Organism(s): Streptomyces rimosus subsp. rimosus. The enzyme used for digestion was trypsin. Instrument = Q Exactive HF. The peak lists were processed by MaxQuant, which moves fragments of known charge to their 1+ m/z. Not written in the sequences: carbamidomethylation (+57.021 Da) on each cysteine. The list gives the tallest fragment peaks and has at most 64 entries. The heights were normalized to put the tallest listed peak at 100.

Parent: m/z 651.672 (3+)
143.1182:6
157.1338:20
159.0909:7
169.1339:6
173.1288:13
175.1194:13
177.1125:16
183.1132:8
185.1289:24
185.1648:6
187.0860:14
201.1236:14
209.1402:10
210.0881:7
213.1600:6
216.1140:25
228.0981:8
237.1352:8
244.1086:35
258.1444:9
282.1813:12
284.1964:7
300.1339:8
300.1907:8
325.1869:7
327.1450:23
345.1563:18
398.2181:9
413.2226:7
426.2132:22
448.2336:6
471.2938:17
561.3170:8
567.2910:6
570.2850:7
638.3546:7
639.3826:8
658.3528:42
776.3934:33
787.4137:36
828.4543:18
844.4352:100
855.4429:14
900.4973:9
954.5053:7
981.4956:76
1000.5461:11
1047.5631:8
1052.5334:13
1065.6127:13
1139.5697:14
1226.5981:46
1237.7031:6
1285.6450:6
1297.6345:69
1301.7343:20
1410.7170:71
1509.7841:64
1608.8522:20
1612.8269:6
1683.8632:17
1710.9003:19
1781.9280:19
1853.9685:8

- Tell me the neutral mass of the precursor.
  1951.994 Da, where the mass equals 3 times (m/z − 1.00728).

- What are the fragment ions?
  y1	175.1194
y4	448.2336
y5	561.3170
y7	787.4137
y8	844.4352
y9	981.4956
y10	1052.5334
y11	1139.5697
y11++	570.2850
y12	1226.5981
y13	1297.6345
y14	1410.7170
y15	1509.7841
y16	1608.8522
b2	244.1086
b3	345.1563
b3-H2O	327.1450
b4-H2O	426.2132
b10-H2O	954.5053
a2	216.1140
int. LA-CO	157.1338
int. TV-CO	173.1288
int. TV-H2O	183.1132
int. LA	185.1289
int. VL-CO	185.1648
int. TV	201.1236
int. VL	213.1600
int. TVV-H2O	282.1813
int. VLA	284.1964
int. TVV	300.1907
imm(W)	159.0909

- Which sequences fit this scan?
  GWTVVLASSAHGPELAAMR - very high, 99%

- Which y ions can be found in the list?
  y1, y4, y5, y7, y8, y9, y10, y11, y12, y13, y14, y15 and y16.

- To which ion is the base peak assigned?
  m/z: 844.4352 | Ion: y8 | Description: the last 8 residues (GPELAAMR), charge 1+

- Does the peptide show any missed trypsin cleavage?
  Zero.